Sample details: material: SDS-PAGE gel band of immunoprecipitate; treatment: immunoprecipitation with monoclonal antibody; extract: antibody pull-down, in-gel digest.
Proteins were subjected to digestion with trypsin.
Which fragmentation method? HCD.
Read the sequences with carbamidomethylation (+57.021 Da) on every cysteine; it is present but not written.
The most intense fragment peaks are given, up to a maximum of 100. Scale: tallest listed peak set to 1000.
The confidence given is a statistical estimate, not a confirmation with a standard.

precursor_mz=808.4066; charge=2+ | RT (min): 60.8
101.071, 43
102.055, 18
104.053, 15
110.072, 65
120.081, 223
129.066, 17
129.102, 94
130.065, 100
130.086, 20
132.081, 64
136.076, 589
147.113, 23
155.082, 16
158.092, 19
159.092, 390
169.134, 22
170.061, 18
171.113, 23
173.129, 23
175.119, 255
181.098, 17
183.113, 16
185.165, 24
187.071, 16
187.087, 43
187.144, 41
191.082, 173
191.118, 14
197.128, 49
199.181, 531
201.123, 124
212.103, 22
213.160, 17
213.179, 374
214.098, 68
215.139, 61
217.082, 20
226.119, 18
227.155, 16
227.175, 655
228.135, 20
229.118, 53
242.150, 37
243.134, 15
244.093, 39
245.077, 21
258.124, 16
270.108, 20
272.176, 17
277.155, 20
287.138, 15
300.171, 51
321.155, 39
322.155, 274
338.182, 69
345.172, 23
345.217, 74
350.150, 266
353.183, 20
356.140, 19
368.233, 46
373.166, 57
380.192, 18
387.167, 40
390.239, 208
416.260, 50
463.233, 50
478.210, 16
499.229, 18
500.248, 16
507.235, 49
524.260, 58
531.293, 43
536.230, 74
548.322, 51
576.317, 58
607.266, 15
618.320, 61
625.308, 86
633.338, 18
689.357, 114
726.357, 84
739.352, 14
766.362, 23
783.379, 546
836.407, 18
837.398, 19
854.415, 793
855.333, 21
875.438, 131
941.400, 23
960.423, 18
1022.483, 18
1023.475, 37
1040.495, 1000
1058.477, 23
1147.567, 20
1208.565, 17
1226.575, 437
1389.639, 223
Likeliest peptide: LLYWWAGTTWYR [confident]
Precursor mass error: +0.2 ppm; Share of listed intensity explained: 70%; Backbone bonds with an ion: 10 of 11; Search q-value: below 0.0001; Source protein: SUN domain-containing protein 2 (SUN2, Q9UH99); Location: 179-190; Taxon: Homo sapiens; Residues the ladder does not order: none
Ion assignments:
* 175.119 = y1+ +R
* 338.182 = y2+ +Y
* 524.260 = y3+ +W
* 625.308 = y4+ +T
* 726.357 = y5+ +T
* 783.379 = y6+ +G
* 854.415 = y7+ +A
* 1040.495 = y8+ +W
* 1226.575 = y9+ +W
* 1389.639 = y10+ +Y
* 227.175 = b2+ +LL
* 390.239 = b3+ +Y
* 576.317 = b4+ +W
* 158.092 = y1-NH3+
* 321.155 = y2-NH3+
* 507.235 = y3-NH3+
* 836.407 = y7-H2O+
* 1022.483 = y8-H2O+
* 1023.475 = y8-NH3+
* 1208.565 = y9-H2O+
* 199.181 = a2+
* 548.322 = a4+
* 101.071 = internal AG-CO
* 129.066 = internal AG
* 258.124 = internal WA
* 277.155 = internal LY
* 322.155 = internal YW-CO
* 345.172 = internal WW-CO
* 350.150 = internal YW
* 373.166 = internal WW
* 463.233 = internal LYW
* 536.230 = internal YWW
* 607.266 = internal YWWA
* 136.076 = imm(Y)
* 159.092 = imm(W)